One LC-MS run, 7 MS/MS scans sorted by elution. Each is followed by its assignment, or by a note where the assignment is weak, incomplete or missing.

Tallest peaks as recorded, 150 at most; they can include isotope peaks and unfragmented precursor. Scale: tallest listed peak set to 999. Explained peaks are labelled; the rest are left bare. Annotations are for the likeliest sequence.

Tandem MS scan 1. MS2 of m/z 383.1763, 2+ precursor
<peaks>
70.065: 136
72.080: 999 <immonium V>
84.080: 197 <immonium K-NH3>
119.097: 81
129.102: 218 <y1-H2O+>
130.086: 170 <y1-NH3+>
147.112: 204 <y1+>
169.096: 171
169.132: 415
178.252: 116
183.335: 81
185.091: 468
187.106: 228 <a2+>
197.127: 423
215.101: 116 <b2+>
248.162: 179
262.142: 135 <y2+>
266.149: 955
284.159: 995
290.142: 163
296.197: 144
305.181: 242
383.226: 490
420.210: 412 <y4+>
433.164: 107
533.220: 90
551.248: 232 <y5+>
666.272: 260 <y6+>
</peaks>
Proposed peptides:
1. VDMTGDK (confidence 90%)
Mods: none; Formula: C30H52N8O13S; Backbone bonds with an ion: 5 of 6; Stretches of unproven order: T4-G5

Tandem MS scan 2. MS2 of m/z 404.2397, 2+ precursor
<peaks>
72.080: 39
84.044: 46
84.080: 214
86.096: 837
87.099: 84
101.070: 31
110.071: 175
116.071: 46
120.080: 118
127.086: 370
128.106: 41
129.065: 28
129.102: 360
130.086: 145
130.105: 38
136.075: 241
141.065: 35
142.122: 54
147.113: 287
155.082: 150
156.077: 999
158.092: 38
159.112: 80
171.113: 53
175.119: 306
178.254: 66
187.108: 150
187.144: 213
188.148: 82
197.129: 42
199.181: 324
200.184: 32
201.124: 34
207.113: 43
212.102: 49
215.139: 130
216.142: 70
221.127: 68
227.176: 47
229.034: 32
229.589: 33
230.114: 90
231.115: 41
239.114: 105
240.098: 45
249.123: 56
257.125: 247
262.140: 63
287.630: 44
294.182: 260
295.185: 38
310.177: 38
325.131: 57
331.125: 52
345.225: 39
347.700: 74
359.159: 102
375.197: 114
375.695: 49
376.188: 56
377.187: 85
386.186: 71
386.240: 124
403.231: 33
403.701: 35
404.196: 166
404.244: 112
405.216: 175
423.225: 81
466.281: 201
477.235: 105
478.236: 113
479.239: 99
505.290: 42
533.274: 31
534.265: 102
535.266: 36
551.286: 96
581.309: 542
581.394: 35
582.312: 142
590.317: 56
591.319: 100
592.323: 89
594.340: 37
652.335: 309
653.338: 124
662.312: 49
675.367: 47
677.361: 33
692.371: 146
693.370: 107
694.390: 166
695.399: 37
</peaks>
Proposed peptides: no reliable match

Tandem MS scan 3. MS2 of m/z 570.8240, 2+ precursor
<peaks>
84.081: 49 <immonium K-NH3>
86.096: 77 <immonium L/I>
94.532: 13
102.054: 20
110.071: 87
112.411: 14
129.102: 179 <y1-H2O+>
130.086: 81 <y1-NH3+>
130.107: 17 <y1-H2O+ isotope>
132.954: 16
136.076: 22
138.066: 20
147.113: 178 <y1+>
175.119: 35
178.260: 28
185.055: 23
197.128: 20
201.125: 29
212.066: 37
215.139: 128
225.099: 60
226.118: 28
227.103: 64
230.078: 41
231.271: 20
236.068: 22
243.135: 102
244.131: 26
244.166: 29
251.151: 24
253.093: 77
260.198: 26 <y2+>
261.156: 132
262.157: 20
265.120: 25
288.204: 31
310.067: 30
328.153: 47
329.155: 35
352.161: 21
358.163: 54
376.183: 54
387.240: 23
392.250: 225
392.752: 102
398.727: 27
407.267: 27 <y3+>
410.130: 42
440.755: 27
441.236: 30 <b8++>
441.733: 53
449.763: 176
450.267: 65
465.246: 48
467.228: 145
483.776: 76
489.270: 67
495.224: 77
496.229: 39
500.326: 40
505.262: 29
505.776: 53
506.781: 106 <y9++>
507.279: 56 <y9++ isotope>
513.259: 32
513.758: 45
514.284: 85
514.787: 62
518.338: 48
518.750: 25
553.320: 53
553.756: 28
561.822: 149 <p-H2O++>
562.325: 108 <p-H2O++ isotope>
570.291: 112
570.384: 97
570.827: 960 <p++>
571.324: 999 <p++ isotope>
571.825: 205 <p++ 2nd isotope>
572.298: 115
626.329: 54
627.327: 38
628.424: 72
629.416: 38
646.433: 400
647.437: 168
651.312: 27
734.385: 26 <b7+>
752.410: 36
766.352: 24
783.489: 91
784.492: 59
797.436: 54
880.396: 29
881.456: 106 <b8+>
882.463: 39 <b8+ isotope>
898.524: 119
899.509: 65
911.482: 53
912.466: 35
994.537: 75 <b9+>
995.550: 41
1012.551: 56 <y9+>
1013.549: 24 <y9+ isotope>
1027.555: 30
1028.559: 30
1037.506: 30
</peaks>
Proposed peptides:
1. KFSGNLSFIK (confidence 35%)

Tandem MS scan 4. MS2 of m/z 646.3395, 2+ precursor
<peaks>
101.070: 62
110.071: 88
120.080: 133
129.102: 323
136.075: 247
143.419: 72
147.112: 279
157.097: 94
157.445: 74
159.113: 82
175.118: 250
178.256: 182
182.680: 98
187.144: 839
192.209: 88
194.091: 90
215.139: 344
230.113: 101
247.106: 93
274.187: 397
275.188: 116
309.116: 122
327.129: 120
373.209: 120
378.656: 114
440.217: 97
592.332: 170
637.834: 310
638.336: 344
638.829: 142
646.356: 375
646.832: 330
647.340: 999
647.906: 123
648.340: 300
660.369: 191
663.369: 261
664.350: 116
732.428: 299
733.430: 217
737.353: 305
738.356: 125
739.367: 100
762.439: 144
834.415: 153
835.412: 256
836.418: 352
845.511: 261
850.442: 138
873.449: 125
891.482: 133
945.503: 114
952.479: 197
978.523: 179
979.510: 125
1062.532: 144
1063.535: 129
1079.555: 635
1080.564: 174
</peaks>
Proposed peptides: no confident match

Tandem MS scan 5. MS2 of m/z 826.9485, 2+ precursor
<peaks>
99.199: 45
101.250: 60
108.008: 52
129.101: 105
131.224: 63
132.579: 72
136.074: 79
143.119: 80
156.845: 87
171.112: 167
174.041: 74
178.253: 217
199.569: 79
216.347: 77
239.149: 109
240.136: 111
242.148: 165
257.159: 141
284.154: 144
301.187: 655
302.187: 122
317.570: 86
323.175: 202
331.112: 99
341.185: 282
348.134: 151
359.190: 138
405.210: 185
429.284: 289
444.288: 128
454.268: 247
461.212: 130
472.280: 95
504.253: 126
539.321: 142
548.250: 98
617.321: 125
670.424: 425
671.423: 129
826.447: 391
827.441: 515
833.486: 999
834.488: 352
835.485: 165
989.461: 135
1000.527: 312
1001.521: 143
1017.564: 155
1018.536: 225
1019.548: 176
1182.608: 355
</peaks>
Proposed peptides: unassigned

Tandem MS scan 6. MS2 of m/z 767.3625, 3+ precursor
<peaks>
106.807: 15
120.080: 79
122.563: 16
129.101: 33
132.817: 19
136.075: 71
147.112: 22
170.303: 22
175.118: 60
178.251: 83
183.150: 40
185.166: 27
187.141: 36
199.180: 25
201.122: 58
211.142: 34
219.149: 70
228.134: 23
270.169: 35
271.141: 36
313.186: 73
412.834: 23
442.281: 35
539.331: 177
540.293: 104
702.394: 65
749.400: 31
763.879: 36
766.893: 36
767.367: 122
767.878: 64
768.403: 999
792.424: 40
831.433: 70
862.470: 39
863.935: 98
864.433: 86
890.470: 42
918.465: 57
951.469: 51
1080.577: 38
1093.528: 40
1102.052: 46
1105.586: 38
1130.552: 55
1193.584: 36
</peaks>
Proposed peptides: unassigned

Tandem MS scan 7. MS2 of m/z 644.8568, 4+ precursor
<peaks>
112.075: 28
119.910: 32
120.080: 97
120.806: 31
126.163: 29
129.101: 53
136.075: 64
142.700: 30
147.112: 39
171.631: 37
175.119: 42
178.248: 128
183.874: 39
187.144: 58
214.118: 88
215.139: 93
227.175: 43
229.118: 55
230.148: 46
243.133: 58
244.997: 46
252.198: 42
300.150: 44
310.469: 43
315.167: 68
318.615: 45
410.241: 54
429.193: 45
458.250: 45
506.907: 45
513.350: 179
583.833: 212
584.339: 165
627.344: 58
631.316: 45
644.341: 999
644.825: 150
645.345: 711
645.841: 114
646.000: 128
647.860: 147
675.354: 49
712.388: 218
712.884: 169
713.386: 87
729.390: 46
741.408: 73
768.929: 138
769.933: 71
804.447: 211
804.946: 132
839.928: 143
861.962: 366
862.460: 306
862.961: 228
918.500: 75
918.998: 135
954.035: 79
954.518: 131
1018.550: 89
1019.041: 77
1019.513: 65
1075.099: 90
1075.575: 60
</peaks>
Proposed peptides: no confident match

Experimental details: The digesting enzyme was trypsin. MS/MS fragmentation: HCD.